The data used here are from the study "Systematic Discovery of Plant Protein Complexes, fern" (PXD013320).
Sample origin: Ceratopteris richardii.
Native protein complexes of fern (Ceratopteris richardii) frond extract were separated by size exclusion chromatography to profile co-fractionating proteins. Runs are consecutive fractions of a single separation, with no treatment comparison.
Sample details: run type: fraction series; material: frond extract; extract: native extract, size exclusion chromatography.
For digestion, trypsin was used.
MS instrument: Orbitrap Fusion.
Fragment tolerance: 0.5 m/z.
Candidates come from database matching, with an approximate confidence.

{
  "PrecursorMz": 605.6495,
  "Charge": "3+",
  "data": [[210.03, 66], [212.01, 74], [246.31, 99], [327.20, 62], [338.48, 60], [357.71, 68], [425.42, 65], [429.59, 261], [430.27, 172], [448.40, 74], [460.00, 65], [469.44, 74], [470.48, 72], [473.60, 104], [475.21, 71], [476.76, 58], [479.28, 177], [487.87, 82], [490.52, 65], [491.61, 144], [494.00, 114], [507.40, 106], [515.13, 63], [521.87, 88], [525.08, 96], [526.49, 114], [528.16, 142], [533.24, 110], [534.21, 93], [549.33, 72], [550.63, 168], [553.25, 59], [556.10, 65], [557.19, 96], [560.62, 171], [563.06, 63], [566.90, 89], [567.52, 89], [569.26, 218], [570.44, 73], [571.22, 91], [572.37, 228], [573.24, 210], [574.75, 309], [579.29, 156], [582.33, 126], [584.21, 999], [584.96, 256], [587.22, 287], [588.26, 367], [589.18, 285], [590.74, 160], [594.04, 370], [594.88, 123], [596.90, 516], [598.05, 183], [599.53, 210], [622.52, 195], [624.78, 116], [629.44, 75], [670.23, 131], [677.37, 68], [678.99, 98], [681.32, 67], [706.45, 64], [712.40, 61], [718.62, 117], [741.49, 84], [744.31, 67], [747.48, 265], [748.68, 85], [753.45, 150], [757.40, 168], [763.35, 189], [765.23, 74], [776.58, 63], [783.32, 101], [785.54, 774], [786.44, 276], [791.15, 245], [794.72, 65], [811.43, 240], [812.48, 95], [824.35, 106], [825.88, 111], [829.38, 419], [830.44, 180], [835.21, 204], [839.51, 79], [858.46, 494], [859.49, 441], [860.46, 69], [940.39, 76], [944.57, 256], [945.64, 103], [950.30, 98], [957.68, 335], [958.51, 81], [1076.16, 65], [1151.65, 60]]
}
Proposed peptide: M[+15.9949]SSHIGSLKPGDTLEVK
Confidence in the match: 99%
Chemical formula: C77H131N21O27S
Backbone bonds with an ion: 9 of 16
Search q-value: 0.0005
From protein: NADH-cytochrome b5 reductase (KP509_30G022700, A0A8T2R0T0)
Location: 167-183
Annotated peaks:
mz,ion
246.31,y2
858.46,y8
429.59,y8 2+
494.00,y9 2+
550.63,y10 2+
594.04,y11 2+
622.52,y12 2+
678.99,y13 2+
747.48,y14 2+
791.15,y15 2+
629.44,b6
829.38,b8
957.68,b9
479.28,b9 2+
785.54,b15 2+
744.31,y7-NH3
572.37,b5 or y5-NH3
830.44,b8 iso1
958.51,b9 iso1